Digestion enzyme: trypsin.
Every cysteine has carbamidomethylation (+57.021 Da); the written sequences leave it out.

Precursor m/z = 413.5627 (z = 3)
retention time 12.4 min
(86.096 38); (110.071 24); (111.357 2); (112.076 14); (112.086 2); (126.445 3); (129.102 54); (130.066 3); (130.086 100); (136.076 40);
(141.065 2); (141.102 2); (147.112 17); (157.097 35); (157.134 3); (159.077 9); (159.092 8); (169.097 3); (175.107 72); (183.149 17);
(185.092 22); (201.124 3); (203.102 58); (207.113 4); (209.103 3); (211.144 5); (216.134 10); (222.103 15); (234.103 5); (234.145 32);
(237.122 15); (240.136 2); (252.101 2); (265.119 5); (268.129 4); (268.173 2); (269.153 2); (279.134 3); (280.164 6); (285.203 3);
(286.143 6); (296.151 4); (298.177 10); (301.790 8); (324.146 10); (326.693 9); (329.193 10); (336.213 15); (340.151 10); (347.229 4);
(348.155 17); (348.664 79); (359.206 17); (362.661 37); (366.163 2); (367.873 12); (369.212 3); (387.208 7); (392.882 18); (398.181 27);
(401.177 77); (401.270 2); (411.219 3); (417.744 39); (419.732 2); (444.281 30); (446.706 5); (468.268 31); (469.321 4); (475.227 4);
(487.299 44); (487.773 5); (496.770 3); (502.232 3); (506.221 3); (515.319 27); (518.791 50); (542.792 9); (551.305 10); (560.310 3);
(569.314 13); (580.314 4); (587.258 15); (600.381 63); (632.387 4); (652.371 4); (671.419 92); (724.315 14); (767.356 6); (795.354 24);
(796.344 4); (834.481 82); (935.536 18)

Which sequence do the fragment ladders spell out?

The precursor has m/z 413.5627 and charge 3+, which gives a neutral mass of 1237.666 Da.

The y ladder begins at 19.018 (water plus a proton) and is read from the C-terminus:
y ion 359.206: +340.188 = residues not identified by this step
y ion 487.299: +128.093 = K
y ion 600.381: +113.082 = L/I
y ion 671.419: +71.038 = A
y ion 834.481: +163.062 = Y
y ion 935.536: +101.055 = T
Delta (MH+ - last y): 303.14 = a gap, perhaps M(+15.99) + R

Sequence with mass gaps: [303.14]TYALK[340.188]. I and L are not distinguished.

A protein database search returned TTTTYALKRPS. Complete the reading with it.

303.14 Da is TTT, whose residues add up to 303.143.
340.188 Da is RPS, whose residues add up to 340.186.
Calculated mass 1237.667 Da; observed 1237.666 Da.

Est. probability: 99%
Fragment matches: 86.096 -> imm. L/I, 112.086 -> imm. R-NH3, 136.076 -> imm. Y, 175.107 -> a2, 185.092 -> b2-H2O, 203.102 -> b2, 237.122 -> internal TY-CO, 265.119 -> internal TY, 285.203 -> internal KR, 336.213 -> y6++, 348.155 -> internal TTY-H2O, 359.206 -> y3, 366.163 -> internal TTY, 417.744 -> y7++, 468.268 -> y8++, 469.321 -> internal ALKR, 487.299 -> y4, 518.791 -> b9++, 560.310 -> y10-H2O++, 569.314 -> y10++, 600.381 -> y5, 671.419 -> y6, 834.481 -> y7, 935.536 -> y8